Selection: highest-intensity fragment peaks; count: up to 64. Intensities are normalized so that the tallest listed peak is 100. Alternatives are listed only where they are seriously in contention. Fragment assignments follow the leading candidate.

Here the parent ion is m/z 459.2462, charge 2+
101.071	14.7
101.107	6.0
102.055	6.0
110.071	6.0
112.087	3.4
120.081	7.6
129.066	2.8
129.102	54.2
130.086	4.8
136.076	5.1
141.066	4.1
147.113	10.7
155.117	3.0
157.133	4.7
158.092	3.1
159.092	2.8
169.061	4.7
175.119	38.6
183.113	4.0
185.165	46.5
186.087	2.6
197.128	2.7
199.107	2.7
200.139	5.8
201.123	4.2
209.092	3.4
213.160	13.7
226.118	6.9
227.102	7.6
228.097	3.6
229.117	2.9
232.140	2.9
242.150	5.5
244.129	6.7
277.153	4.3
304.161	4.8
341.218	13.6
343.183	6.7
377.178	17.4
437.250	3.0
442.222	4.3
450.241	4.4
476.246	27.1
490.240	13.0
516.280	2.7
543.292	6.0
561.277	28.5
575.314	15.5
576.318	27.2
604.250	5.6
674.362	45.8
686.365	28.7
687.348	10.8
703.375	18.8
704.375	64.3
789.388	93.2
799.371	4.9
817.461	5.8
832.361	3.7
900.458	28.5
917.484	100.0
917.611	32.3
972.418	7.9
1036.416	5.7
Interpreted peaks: 175.12 (y1), 304.16 (y2), 490.24 (y3), 561.28 (y4), 674.36 (y5), 789.39 (y6), 244.13 (b2), 158.09 (y1-NH3), 226.12 (b2-H2O), 227.10 (b2-NH3), 101.11 (a1), 450.24 (precursor-H2O^2+), 917.48 (precursor), 102.06 (imm. E), 112.09 (imm. R-NH3), 159.09 (imm. W)
Best candidate: KDLAWER, probability 99%
Modifications: none; Chemical formula: C41H64N12O12; Error: +1.3 ppm; Share of listed intensity explained: 40%; Backbone bonds with an ion: 6 of 6; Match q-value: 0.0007

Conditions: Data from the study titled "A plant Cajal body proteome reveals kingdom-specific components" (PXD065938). Organism of origin: Nicotiana benthamiana. Recorded for this sample: material: leaf nuclear fractions and isolated Cajal bodies; extract: fluorescence-activated sorted nuclei and particles, crosslink reversed; method: label-free, Orbitrap Exploris 480, top20 HCD; pooled peak list. enzyme=trypsin. Fragment m/z values are singly charged equivalents where a charge could be assigned, and as recorded otherwise.